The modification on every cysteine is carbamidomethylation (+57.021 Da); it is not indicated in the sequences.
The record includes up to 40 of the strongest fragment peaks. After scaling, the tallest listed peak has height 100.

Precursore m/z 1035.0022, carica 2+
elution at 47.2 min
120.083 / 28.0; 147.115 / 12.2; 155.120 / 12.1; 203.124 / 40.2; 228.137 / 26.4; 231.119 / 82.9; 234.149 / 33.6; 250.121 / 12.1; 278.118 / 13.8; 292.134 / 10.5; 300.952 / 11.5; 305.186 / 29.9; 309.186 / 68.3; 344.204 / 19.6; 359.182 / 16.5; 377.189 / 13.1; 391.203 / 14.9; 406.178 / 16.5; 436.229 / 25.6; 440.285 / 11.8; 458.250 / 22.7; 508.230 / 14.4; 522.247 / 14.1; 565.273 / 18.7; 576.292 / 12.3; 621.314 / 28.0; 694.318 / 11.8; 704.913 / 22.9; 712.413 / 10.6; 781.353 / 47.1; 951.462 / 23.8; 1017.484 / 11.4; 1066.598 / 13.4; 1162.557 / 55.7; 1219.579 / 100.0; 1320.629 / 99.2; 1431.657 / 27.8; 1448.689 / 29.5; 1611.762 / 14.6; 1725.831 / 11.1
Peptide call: VMINYQTGPNGLSEEMASK
Assignment confidence: confident, 99%
Molecular formula: C87H141N23O31S2
Error: +14.2 ppm
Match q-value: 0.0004
Precursor neutral mass: 2067.990 Da
Annotated peaks: y12 = 1219.579; y13 = 1320.629; b2 = 231.119; y11 = 1162.557; y7 = 781.353; a2 = 203.124; y2 = 234.149; y3 = 305.186; y14 = 1448.689; b5 = 621.314; y14-NH3 = 1431.657; int(IN) = 228.137; y4 = 436.229; y9 = 951.462; b4 = 458.250; b3 = 344.204; y5 = 565.273; int(MIN) = 359.182; int(NYQ) = 406.178; int(INY) = 391.203; y15 = 1611.762; int(MINY) = 522.247; int(NY) = 278.118; y1 = 147.115; int(NY-CO) = 250.121; y6 = 694.318; int(YQ) = 292.134

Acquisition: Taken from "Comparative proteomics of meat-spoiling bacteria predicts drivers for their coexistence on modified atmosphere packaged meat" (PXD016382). The sample: material: bacterial cells; medium: meat simulation medium; time: exponential growth phase. The digestion used trypsin. For these measurements the instrument was Q Exactive HF-X and fragmentation was done by HCD.